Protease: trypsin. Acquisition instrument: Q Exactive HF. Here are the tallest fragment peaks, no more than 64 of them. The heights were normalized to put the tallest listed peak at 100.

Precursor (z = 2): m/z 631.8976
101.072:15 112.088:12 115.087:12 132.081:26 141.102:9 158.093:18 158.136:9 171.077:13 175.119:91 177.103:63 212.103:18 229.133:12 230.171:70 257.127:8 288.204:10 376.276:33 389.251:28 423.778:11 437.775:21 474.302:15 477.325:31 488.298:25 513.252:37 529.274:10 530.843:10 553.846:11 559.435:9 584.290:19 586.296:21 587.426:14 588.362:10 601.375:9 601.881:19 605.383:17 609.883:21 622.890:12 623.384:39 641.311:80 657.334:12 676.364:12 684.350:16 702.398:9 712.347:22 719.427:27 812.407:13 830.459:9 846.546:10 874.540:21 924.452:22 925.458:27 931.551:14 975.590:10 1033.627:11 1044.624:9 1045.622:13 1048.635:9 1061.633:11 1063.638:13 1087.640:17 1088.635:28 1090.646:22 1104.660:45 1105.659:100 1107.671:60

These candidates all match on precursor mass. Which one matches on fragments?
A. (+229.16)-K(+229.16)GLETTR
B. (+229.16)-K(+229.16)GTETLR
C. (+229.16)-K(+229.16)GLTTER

Answer: B

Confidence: 0.95
Fragment assignments:
112.088 → immonium R-NH3
158.093 → y1-NH3+
175.119 → y1+
230.171 → cleaved tag
288.204 → y2+
389.251 → y3+
437.775 → b4++
488.298 → b5++
559.435 → a1+
587.426 → b1+
622.890 → prec-H2O++
623.384 → prec-NH3++
676.364 → y6+
846.546 → a4+
874.540 → b4+
975.590 → b5+